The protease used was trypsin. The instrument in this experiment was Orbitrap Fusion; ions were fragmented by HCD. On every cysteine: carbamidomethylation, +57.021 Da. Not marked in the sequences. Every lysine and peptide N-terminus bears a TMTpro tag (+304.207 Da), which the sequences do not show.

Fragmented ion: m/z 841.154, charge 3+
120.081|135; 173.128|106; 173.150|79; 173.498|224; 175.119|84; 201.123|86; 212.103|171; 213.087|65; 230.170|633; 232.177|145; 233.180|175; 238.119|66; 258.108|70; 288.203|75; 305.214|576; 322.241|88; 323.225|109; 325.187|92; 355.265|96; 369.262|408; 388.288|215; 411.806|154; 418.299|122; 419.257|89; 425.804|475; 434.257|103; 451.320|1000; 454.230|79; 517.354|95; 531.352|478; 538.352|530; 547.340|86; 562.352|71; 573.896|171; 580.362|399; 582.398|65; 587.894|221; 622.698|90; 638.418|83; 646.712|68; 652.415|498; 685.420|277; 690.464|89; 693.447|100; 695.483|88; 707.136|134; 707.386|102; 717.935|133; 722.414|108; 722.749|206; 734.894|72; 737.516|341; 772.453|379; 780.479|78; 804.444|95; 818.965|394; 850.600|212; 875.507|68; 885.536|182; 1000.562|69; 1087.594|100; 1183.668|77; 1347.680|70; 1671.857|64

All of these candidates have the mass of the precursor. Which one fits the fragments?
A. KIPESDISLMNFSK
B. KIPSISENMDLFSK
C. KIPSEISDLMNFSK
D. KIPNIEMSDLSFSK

(D)
The matched b and y ions number 8 for A, 8 for B, 8 for C and 19 for D.

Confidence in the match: 0.99
Assigned peaks: imm(F) at 120.081 | int(LS-CO) at 173.128 | int(LS) at 201.123 | int(PN) at 212.103 | whole tag at 305.214 | int(IPN) at 325.187 | b1++ at 369.262 | b2++ at 425.804 | y1 at 451.320 | int(PNIE) at 454.230 | b4++ at 531.352 | y2 at 538.352 | b5++ at 587.894 | b6++ at 652.415 | y3 at 685.420 | b7++ at 717.935 | b1 at 737.516 | y4 at 772.453 | b9++ at 818.965 | b2 at 850.600 | b10++ at 875.507 | y5 at 885.536 | y6 at 1000.562 | y7 at 1087.594 | y9 at 1347.680 | y12 at 1671.857